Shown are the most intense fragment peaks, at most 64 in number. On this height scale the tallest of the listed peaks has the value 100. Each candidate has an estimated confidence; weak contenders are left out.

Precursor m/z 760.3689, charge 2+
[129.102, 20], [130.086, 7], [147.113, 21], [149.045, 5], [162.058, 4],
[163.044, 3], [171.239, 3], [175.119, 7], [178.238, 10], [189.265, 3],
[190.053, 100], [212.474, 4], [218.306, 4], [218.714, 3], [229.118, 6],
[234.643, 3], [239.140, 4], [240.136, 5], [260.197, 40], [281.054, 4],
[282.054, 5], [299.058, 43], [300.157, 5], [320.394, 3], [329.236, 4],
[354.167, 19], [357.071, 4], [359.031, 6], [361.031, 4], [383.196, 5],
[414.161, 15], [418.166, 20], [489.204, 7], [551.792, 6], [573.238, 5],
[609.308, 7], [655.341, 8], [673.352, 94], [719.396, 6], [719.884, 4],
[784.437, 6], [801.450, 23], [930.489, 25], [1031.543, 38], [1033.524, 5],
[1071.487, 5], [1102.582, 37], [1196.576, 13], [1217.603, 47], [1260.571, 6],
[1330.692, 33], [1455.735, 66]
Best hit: [+42.0106]-M[+15.9949]IDATEKPNSDLK
Probability: 99%
Modified residues: acetylation on the N-terminus and oxidation on M1 | Monoisotopic mass: 1518.7236 Da | Error: -0.2 ppm | Explained intensity: 71% | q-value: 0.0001 | From protein: Uncharacterized protein LOC113491859 (LOC113491859, A0A7E5V993) | Position in protein: 1-13 | Species: Trichoplusia ni | Precursor neutral mass: 1518.723 Da | Residues the ladder does not order: P8-D11
Explained peaks: 147.113 (y1), 260.197 (y2), 673.352 (y6), 801.450 (y7), 930.489 (y8), 1031.543 (y9), 1102.582 (y10), 551.792 (y10²⁺), 1217.603 (y11), 609.308 (y11²⁺), 1330.692 (y12), 190.053 (b1), 418.166 (b3), 489.204 (b4), 129.102 (y1-H2O), 130.086 (y1-NH3), 655.341 (y6-H2O), 239.140 (b2-CH4SO), 354.167 (b3-CH4SO), 162.058 (a1), 229.118 (int ID), 300.157 (int IDA), 414.161 (int PNSD)

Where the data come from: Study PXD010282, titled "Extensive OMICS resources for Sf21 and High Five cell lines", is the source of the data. Species listed for the study: Spodoptera frugiperda and Trichoplusia ni. Sample conditions: strain: High Five; material: cells; extract: tryptic peptides, high pH reversed-phase prefractionated; method: MaxQuant Andromeda peak list, HCD FTMS. Cleavage enzyme: trypsin. Fragment m/z values are singly charged equivalents where a charge could be assigned, and as recorded otherwise.